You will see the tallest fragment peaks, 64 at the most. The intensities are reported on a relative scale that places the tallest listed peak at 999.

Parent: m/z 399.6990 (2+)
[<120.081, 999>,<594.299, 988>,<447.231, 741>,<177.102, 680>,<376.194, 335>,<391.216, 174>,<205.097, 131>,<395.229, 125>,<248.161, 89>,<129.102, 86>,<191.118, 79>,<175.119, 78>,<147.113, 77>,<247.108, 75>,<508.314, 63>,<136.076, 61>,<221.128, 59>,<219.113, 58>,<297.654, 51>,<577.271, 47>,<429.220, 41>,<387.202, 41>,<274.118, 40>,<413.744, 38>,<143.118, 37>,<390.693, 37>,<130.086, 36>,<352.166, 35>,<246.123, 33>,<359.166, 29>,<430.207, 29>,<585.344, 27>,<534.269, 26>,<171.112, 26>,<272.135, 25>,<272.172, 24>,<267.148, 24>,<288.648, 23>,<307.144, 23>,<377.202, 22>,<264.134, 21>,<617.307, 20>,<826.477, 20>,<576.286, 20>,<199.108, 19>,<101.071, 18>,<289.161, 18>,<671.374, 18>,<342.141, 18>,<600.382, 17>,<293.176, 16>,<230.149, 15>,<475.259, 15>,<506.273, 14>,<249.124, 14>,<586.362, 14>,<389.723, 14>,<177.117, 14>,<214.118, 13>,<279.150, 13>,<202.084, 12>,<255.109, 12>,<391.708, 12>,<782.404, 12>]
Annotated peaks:
- y(1), 175.12
- y(2), 289.16
- y(3), 376.19
- y(4), 447.23
- y(5), 594.30
- y(5)++, 297.65
- b(2), 205.10
- b(3), 352.17
- y(2)-NH3, 272.14
- y(3)-NH3, 359.17
- y(4)-H2O, 429.22
- y(4)-NH3, 430.21
- y(5)-H2O, 576.29
- y(5)-NH3, 577.27
- y(5)-H2O++, 288.65
- a(2), 177.10
- precursor-H2O++, 390.69
- internal FA-CO, 191.12
- internal SN, 202.08
- internal FA, 219.11
- immonium F, 120.08
Proposed sequence: GFFASNR - 0.99
Elemental formula: C36H51N11O10 | Precursor error: +1.8 ppm | Explained intensity: 74% | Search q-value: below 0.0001 | Order not fixed by the main ion series: G1-F2

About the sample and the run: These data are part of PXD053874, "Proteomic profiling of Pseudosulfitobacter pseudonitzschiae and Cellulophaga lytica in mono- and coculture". The study covers Cellulophaga lytica and Pseudosulfitobacter pseudonitzschiae. Conditions of this sample: material: cells from agar colonies; medium: RMAR agar (1.2% agar). The protease here was trypsin. Instrument: Orbitrap Exploris 480 (fragmentation by HCD).